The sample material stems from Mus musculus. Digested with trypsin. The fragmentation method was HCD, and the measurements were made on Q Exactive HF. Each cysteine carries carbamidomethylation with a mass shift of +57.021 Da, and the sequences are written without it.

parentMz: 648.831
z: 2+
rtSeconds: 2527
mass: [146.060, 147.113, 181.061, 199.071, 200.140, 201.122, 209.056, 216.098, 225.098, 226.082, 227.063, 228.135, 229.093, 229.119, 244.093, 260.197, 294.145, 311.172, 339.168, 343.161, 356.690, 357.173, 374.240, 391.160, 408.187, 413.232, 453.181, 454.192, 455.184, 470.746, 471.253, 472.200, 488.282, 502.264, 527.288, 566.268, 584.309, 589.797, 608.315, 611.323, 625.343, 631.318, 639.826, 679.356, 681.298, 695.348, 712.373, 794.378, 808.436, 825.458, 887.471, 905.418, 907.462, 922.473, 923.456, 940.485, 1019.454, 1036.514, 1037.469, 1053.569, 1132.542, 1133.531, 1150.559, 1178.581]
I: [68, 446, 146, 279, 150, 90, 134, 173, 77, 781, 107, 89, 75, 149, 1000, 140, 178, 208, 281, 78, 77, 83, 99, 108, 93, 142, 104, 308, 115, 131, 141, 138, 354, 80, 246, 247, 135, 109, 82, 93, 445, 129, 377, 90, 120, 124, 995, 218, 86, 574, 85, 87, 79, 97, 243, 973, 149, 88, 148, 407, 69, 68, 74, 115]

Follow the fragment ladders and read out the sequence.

The precursor appears at m/z 648.831 with charge 2+; its neutral mass is 1295.647 Da.

From the C-terminus, the y series, with water plus one proton (19.018) as its origin:
y1 147.113: +128.095 = K
y2 260.197: +113.084 = L/I
y3 374.240: +114.043 = N
y4 488.282: +114.042 = N
y5 625.343: +137.061 = H
y6 712.373: +87.030 = S
y7 825.458: +113.085 = L/I
y8 940.485: +115.027 = D
y9 1053.569: +113.084 = L/I
From the last y ion to the whole peptide (MH+): 243.09 = a gap that may be D + Q, or E + N, or G + W (this step gives no order)

The b series is read from the N-terminus and starts from a proton (1.007):
b2 244.093: +243.086 = a gap that may be D + Q, or E + N, or G + W (this step gives no order)
b3 357.173: +113.080 = L/I
b4 472.200: +115.027 = D
b? 1037.469: +565.269 = residues not identified by this step
b? 1150.559: +113.090 = L/I
From the last b ion to the whole peptide (MH+ - H2O): 128.09 = K

Sequence with mass gaps: {243.086}LDLSHNNLK. Each L may be isoleucine.

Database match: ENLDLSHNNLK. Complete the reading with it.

243.086 Da is EN, whose residues add up to 243.086.
Total: 1295.647 Da calculated, 1295.647 Da from the precursor.

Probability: 99%
Assigned peaks: 147.113: y1; 200.140: int NL-CO; 201.122: int LS; 216.098: a2; 225.098: int SH; 226.082: b2-H2O; 227.063: b2-NH3; 228.135: int NL; 229.093: int NN; 229.119: int LD; 244.093: b2; 260.197: y2; 339.168: b3-H2O; 343.161: int NLD; 356.690: y6^2; 357.173: b3; 374.240: y3; 413.232: y7^2; 453.181: int SHNN; 454.192: b4-H2O; 470.746: y8^2; 471.253: y4-NH3; 472.200: b4; 488.282: y4; 527.288: y9^2; 584.309: y10^2; 608.315: y5-NH3; 625.343: y5; 639.826: p-H2O^2; 695.348: y6-NH3; 712.373: y6; 808.436: y7-NH3; 825.458: y7; 905.418: b8-H2O; 922.473: y8-H2O; 923.456: y8-NH3; 940.485: y8; 1019.454: b9-H2O; 1037.469: b9; 1053.569: y9; 1132.542: b10-H2O; 1133.531: b10-NH3; 1150.559: b10